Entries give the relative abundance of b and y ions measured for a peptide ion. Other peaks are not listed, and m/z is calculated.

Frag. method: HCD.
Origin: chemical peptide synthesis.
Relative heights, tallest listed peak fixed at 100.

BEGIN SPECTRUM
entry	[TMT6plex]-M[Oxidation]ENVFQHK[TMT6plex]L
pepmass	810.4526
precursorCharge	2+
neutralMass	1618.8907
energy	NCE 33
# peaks
377.206, int 16 (b1)
489.360, int 100 (y2)
506.248, int 20 (b2)
620.291, int 18 (b3)
626.419, int 99 (y3)
719.360, int 32 (b4)
744.905, int 85 (b8^2)
754.477, int 73 (y4)
866.428, int 23 (b5)
901.546, int 65 (y5)
994.487, int 30 (b6)
1000.614, int 26 (y6)
1114.657, int 33 (y7)
1131.545, int 21 (b7)
1243.700, int 31 (y8)
END SPECTRUM

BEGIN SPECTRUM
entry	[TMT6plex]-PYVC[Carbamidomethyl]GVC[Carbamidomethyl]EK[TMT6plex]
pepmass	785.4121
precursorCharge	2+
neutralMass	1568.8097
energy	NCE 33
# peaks
327.223, int 4 (b1)
376.276, int 79 (y1)
490.286, int 100 (b2)
505.318, int 24 (y2)
589.355, int 86 (b3)
665.349, int 72 (y3)
749.385, int 43 (b4)
764.417, int 21 (y4)
806.407, int 31 (b5)
821.439, int 64 (y5)
905.475, int 34 (b6)
981.469, int 99 (y6)
1065.506, int 15 (b7)
1080.538, int 39 (y7)
1194.548, int 23 (b8)
1243.601, int 12 (y8)
END SPECTRUM

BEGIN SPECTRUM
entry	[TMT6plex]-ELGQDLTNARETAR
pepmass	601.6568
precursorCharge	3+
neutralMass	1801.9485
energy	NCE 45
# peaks
175.119, int 100 (y1)
246.156, int 10 (y2)
347.204, int 24 (y3)
352.196, int 4 (y6^2)
359.213, int 73 (b1)
409.217, int 2 (y7^2)
459.741, int 3 (y8^2)
472.297, int 36 (b2)
476.246, int 22 (y4)
516.283, int 35 (y9^2)
529.318, int 43 (b3)
573.797, int 2 (y10^2)
657.377, int 25 (b4)
664.362, int 2 (b10^2)
666.337, int 4 (y12^2)
703.385, int 2 (y6)
722.879, int 8 (y13^2)
772.404, int 89 (b5)
779.407, int 3 (b12^2)
814.926, int 2 (b13^2)
817.427, int 2 (y7)
885.488, int 10 (b6)
986.536, int 3 (b7)
1100.578, int 3 (b8)
1171.616, int 3 (b9)
END SPECTRUM

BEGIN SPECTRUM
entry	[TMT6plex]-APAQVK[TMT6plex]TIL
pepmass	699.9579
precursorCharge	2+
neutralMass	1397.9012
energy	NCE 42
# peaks
132.102, int 2 (y1)
245.186, int 3 (y2)
301.207, int 100 (b1)
398.260, int 8 (b2)
469.297, int 15 (b3)
527.345, int 25 (b6^2)
577.869, int 20 (b7^2)
597.356, int 40 (b4)
634.411, int 8 (b8^2)
696.424, int 18 (b5)
703.492, int 28 (y4)
802.560, int 14 (y5)
930.619, int 7 (y6)
1001.656, int 7 (y7)
1098.708, int 34 (y8)
END SPECTRUM

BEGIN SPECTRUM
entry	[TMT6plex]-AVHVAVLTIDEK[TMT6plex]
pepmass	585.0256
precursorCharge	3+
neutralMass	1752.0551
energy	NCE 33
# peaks
269.171, int 24 (b3^2)
318.705, int 32 (b4^2)
354.224, int 100 (b5^2)
376.276, int 10 (y1)
400.276, int 5 (b2)
403.758, int 54 (b6^2)
460.300, int 7 (b7^2)
505.318, int 20 (y2)
510.824, int 4 (b8^2)
537.335, int 20 (b3)
620.345, int 36 (y3)
624.879, int 1 (b10^2)
636.403, int 6 (b4)
707.440, int 9 (b5)
733.429, int 20 (y4)
806.509, int 6 (b6)
834.477, int 27 (y5)
919.593, int 1 (b7)
947.561, int 11 (y6)
1046.630, int 4 (y7)
1117.667, int 2 (y8)
END SPECTRUM

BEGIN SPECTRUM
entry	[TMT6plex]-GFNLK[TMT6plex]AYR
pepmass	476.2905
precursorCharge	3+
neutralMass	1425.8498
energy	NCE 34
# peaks
175.119, int 70 (y1)
287.192, int 5 (b1)
338.182, int 5 (y2)
383.742, int 4 (y4^2)
409.219, int 6 (y3)
434.260, int 9 (b2)
440.284, int 7 (y5^2)
497.306, int 5 (y6^2)
509.826, int 91 (b5^2)
545.345, int 100 (b6^2)
548.303, int 35 (b3)
570.840, int 6 (y7^2)
626.876, int 80 (b7^2)
661.387, int 4 (b4)
END SPECTRUM

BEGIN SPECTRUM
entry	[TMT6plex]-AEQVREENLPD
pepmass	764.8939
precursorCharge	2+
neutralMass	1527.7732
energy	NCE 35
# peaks
231.098, int 100 (y2)
301.207, int 14 (b1)
344.182, int 6 (y3)
407.243, int 10 (b5^2)
430.250, int 17 (b2)
471.764, int 8 (b6^2)
536.285, int 32 (b7^2)
558.308, int 16 (b3)
593.307, int 100 (b8^2)
649.849, int 71 (b9^2)
657.377, int 17 (b4)
698.375, int 22 (b10^2)
813.478, int 2 (b5)
872.411, int 4 (y7)
971.479, int 4 (y8)
1071.563, int 3 (b7)
1099.538, int 7 (y9)
1185.606, int 10 (b8)
1228.580, int 8 (y10)
1298.690, int 10 (b9)
END SPECTRUM

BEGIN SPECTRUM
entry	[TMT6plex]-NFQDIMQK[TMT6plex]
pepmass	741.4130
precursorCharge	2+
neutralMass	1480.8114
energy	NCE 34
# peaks
344.213, int 43 (b1)
376.276, int 42 (y1)
491.282, int 22 (b2)
504.334, int 30 (y2)
619.340, int 19 (b3)
635.375, int 39 (y3)
734.367, int 100 (b4)
748.459, int 49 (y4)
847.451, int 27 (b5)
863.486, int 19 (y5)
978.492, int 15 (b6)
991.544, int 11 (y6)
1106.550, int 10 (b7)
1138.613, int 13 (y7)
END SPECTRUM

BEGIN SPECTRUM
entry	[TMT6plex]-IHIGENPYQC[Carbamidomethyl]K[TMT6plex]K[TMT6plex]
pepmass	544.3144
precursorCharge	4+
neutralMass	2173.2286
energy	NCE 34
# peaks
240.660, int 13 (b2^2)
297.202, int 5 (b3^2)
325.713, int 18 (b4^2)
343.254, int 16 (b1)
367.270, int 5 (y2^2)
376.276, int 5 (y1)
390.234, int 22 (b5^2)
427.918, int 28 (y6^3)
447.256, int 40 (b6^2)
465.932, int 3 (y7^3)
480.313, int 73 (b2)
495.782, int 11 (b7^2)
511.315, int 64 (y4^2)
577.314, int 1 (b8^2)
592.847, int 40 (y5^2)
641.373, int 100 (y6^2)
650.419, int 4 (b4)
698.395, int 15 (y7^2)
762.916, int 5 (y8^2)
779.461, int 7 (b5)
791.427, int 16 (y9^2)
893.504, int 10 (b6)
END SPECTRUM

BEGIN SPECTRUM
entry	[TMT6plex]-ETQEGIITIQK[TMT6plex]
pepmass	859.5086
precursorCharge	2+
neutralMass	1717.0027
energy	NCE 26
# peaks
359.213, int 76 (b1)
376.276, int 86 (y1)
460.260, int 38 (b2)
504.334, int 100 (y2)
588.319, int 39 (b3)
617.418, int 44 (y3)
680.406, int 2 (y10^2)
717.362, int 76 (b4)
718.466, int 92 (y4)
774.383, int 36 (b5)
831.550, int 73 (y5)
887.467, int 77 (b6)
944.634, int 13 (y6)
1000.551, int 56 (b7)
1001.656, int 50 (y7)
1101.599, int 27 (b8)
1130.698, int 22 (y8)
1214.683, int 18 (b9)
1258.757, int 15 (y9)
1342.742, int 20 (b10)
1359.804, int 28 (y10)
END SPECTRUM

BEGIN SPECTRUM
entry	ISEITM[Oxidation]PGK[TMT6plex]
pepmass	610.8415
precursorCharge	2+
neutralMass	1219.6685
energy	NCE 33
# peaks
201.123, int 3 (b2)
330.166, int 13 (b3)
339.196, int 5 (y4^2)
376.276, int 11 (y1)
389.720, int 3 (y5^2)
433.297, int 5 (y2)
443.250, int 3 (b4)
530.350, int 100 (y3)
544.298, int 2 (b5)
677.385, int 12 (y4)
691.333, int 1 (b6)
778.433, int 16 (y5)
891.517, int 1 (y6)
END SPECTRUM